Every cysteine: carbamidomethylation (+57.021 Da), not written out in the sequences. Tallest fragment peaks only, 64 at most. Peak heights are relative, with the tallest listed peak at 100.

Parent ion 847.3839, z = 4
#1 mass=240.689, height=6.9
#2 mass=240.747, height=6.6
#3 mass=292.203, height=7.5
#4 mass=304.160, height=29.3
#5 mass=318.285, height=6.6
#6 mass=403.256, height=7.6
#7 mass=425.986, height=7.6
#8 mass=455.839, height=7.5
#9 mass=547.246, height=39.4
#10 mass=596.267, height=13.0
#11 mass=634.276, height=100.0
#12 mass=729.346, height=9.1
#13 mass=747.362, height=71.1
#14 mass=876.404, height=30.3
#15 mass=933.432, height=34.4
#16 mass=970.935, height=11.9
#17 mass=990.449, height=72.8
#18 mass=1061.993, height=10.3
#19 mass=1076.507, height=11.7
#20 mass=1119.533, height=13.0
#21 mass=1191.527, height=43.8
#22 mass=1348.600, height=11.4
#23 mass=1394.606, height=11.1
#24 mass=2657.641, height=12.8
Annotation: y2+ (304.160); y4+ (547.246); b10++ (596.267); y5+ (634.276); y6-H2O+ (729.346); y6+ (747.362); y7+ (876.404); y8+ (933.432); y9+ (990.449); b9+ (1076.507); b10+ (1191.527); y12+ (1348.600)
Candidates, best first:
1. LAEQAERYDDMAASMKEVTEQGGELSNEER | probable
Calculated mass: 3385.5038 Da; Error: +0.8 ppm; Explained intensity: 81%; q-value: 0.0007; Observed mass: 3385.506 Da

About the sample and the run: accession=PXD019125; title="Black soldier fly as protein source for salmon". Biological source: Salmo salar. Conditions of this sample: material: skin mucus; time: 7 weeks of feeding. Protease used: trypsin. The fragmentation method was HCD, and the measurements were made on Q Exactive.